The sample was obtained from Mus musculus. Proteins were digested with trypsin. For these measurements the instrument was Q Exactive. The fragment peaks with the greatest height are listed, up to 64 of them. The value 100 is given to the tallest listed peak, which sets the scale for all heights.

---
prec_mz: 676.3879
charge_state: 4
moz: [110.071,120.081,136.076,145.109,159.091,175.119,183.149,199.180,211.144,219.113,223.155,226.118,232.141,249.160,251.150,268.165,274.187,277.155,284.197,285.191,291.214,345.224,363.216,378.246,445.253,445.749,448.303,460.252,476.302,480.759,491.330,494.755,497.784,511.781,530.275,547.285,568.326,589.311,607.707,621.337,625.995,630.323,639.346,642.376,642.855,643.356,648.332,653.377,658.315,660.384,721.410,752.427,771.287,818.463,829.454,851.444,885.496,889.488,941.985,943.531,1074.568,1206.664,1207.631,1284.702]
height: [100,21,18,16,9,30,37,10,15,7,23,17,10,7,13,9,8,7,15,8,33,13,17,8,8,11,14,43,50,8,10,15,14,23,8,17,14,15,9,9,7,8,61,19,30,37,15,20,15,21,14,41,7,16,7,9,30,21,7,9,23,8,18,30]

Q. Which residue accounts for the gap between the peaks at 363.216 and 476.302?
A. Gap 113.086: leucine or isoleucine (L/I), residue mass 113.084.

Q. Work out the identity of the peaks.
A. 175.119 y1 +R, 639.346 y5, 752.427 y6 +I, 889.488 y7 +H, 445.253 y7(2+), 1074.568 y9 +GQ, 1284.702 y11 +PI, 642.855 y11(2+), 363.216 b2 +[iTRAQ4plex]-FA, 476.302 b3 +L, 660.384 b5 +PS, 885.496 b7 +PQ, 511.781 b8(2+) +H, 568.326 b9(2+) +I, 653.377 b11(2+) +LG, 621.337 y5-H2O, 642.376 b5-H2O, 448.303 a3, 183.149 int. LP-CO, 211.144 int. LP, 223.155 int. HI-CO, 226.118 int. PQ, 249.160 int. IY-CO, 251.150 int. HI, 268.165 int. GLP, 277.155 int. IY, 284.197 int. ILG, 110.071 Imm-H, 120.081 Imm-F, 136.076 Imm-Y, 145.109 cleaved tag, 643.356 y11(2+) M+1

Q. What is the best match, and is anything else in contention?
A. [iTRAQ4plex]-FALPSPQHILGLPIGQHIYLSTR (very strong, 99%)

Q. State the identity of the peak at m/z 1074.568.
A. m/z 1074.568 is labelled y9, which refers to the last 9 residues (GQHIYLSTR), charge 1+.

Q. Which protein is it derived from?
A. NADH-cytochrome b5 reductase 3 (Cyb5r3, Q9DCN2), residues 62 to 84.